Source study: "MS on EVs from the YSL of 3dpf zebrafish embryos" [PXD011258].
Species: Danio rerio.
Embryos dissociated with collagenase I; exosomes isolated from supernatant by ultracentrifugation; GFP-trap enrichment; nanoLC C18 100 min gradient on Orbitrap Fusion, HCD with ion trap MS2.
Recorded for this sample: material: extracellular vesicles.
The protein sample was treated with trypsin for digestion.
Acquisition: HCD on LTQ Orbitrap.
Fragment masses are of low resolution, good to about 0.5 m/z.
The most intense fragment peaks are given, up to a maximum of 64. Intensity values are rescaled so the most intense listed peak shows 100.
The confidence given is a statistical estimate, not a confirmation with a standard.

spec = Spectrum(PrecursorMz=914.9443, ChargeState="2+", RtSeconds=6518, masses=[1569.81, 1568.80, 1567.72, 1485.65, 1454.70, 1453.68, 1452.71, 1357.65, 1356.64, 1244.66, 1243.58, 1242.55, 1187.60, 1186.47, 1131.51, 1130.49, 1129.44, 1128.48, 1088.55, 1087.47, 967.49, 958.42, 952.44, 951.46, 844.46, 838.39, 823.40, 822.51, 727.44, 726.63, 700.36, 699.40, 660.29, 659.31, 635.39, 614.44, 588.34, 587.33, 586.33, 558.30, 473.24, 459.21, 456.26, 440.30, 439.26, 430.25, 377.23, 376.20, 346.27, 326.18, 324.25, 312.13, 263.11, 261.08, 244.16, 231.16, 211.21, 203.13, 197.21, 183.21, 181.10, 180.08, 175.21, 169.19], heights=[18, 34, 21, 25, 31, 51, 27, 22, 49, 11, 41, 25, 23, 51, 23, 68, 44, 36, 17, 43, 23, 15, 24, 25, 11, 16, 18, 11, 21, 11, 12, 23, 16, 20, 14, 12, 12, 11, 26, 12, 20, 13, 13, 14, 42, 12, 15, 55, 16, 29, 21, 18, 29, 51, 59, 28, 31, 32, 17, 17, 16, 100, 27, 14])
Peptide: MVLEGLVENTEYEFR (95%)
Modified residues: none | Calculated monoisotopic mass: 1827.8713 Da | Precursor error: +1.5 ppm | Explained intensity: 25% | Bonds covered: 8 of 14 | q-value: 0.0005 | From protein: Titin isoform X1 (ttn.2, A0AC58GHF7) | Position in protein: 27298-27312 | Species: Danio rerio
Peaks accounted for:
| m/z | ion |
|---|---|
| 175.21 | y1 |
| 203.13 | a2 |
| 231.16 | b2 |
| 326.18 | b3-H2O |
| 456.26 | b4-NH3 |
| 473.24 | b4 |
| 844.46 | y6 |
| 958.42 | y7 |
| 967.49 | b9-H2O |
| 1087.47 | y8 |
| 1088.55 | y8 M+1 |
| 1186.47 | y9 |
| 1187.60 | y9 M+1 |
| 1356.64 | y11 |
| 1357.65 | y11 M+1 |
| 1485.65 | y12 |